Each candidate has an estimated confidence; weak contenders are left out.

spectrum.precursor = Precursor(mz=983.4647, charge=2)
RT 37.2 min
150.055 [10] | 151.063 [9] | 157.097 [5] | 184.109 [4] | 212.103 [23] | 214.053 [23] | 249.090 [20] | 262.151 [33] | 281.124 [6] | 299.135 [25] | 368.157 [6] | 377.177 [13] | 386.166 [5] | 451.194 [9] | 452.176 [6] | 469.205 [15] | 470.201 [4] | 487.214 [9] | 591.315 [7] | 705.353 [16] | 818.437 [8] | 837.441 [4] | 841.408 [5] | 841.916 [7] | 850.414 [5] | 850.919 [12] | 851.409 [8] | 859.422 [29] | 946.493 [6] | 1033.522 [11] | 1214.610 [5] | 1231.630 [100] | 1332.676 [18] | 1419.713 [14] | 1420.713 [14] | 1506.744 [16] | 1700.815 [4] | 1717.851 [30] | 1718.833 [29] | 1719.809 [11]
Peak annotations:
ion	m/z
y2	262.15
y3	377.18
y5	591.32
y6	705.35
y7	818.44
y8	946.49
y9	1033.52
y11	1231.63
y12	1332.68
y13	1419.71
y14	1506.74
y16	1717.85
y16^2	859.42
b2	249.09
y11-NH3	1214.61
y16-NH3	1700.82
y16-H2O^2	850.41
internal-PN-CO	184.11
internal-PN	212.10
internal-PNS-H2O	281.12
internal-PNS	299.14
internal-PNSS	386.17
internal-PNSST	487.21
y13+i	1420.71
Likeliest peptide: TM[+15.9949]PNSSTPTSQINTIDSR
Certainty: 99%
Theoretical neutral mass: 1964.9109 Da; Error: +2.0 ppm; Explained intensity: 72%; Bond coverage: 12 of 17; Taxon: Homo sapiens; Neutral mass: 1964.915 Da

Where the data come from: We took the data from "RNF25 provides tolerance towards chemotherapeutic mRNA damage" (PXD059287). Sample species: Homo sapiens. Experimental condition: strain: HAP1; material: cells; dose: 5 µM; time: 4 hours; extract: diGly (ubiquitin remnant) peptide enrichment. Proteins were proteolysed with trypsin. Spectra were acquired by HCD fragmentation; the instrument was Q Exactive Plus.